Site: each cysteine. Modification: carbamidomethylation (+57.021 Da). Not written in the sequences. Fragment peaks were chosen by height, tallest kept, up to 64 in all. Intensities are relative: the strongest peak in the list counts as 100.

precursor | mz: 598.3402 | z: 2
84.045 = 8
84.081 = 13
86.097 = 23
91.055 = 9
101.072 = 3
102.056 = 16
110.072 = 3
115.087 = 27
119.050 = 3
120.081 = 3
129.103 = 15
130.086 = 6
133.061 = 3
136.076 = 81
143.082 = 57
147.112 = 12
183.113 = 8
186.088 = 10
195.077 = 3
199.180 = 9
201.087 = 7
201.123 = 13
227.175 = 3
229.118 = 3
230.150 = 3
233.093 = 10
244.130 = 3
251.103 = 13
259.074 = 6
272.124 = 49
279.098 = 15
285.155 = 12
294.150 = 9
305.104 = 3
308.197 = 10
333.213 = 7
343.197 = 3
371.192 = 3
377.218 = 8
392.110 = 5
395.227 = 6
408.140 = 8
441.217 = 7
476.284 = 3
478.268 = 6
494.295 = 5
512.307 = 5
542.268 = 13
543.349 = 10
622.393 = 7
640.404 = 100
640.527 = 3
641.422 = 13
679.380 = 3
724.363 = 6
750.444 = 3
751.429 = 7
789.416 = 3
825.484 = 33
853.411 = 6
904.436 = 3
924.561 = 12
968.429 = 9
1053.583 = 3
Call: AAEVGQPPLSVK
Estimated confidence: 99%
Competing matches: none
PTMs: none | Formula: C53H90N14O17 | Mass error: +4.2 ppm | Matched intensity: 64% | Bond coverage: 7 of 11 | Organism: Sordaria macrospora | Precursor neutral mass: 1194.666 Da | Order taken from the database: G5-Q6, P8-L9, S10-V11
Assigned peaks:
640.404	y6
143.082	b2
272.124	b3
825.484	y8
115.087	a2
86.097	imm(L/I)
102.056	imm(E)
129.103	y1-H2O
84.081	imm(K-NH3)
201.123	internal LS
285.155	internal VGQ
924.561	y9
147.112	y1
308.197	internal PPL
543.349	y5
186.088	internal GQ
183.113	internal LS-H2O
84.045	imm(E-H2O)
622.393	y6-H2O
333.213	y3
201.087	internal AE
751.429	y7-NH3
130.086	y1-NH3
395.227	internal PPLS
494.295	internal PPLSV
1053.583	y10
343.197	a4
371.192	b4
244.130	a3
101.072	imm(Q)
750.444	y7-H2O
229.118	internal EV

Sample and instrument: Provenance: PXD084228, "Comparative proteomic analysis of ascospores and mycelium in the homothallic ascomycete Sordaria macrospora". The origin of the sample is Sordaria macrospora. Sample details: genotype: wild type; medium: SWG medium. The protein sample was treated with trypsin for digestion. MS instrument: Q Exactive HF | fragmentation: HCD.